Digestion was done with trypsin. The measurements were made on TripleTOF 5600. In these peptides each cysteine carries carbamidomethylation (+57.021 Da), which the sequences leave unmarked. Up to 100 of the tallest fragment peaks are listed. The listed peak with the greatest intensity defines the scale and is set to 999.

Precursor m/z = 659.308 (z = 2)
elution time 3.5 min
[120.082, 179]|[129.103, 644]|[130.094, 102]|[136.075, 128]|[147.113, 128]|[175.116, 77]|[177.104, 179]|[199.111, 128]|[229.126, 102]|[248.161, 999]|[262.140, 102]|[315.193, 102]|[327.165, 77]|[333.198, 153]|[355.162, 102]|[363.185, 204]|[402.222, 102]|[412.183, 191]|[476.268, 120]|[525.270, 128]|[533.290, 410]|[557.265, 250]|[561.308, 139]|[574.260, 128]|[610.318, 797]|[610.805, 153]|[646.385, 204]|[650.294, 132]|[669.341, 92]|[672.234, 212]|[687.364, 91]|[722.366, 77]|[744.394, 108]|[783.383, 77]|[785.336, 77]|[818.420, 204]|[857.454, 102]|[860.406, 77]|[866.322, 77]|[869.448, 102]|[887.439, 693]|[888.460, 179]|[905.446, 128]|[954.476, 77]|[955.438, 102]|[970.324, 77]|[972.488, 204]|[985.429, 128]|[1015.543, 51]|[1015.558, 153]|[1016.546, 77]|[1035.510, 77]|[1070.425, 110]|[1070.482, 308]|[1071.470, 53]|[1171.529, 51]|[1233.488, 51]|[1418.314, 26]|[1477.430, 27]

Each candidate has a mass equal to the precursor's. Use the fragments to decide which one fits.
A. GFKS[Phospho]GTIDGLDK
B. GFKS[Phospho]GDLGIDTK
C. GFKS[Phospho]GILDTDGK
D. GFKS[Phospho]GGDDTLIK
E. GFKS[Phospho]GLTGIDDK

Pick B, GFKS[Phospho]GDLGIDTK.

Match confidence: almost certain
Peak annotations: 248.161 = y2; 610.318 = p-98^2+; 887.439 = y9-98; 129.103 = y1-18; 533.290 = y5; 557.265 = y10^2+; 672.234 = b6; 363.185 = y3; 646.385 = y6; 818.420 = y8; 972.488 = b10-98; 120.082 = imm F; 177.104 = a2; 333.198 = b3; 650.294 = p-18^2+; 147.113 = y1; 574.260 = b6-98; 985.429 = y9; 476.268 = y4; 857.454 = b9-98; 955.438 = b9; 785.336 = b7; 1015.543 = y10-98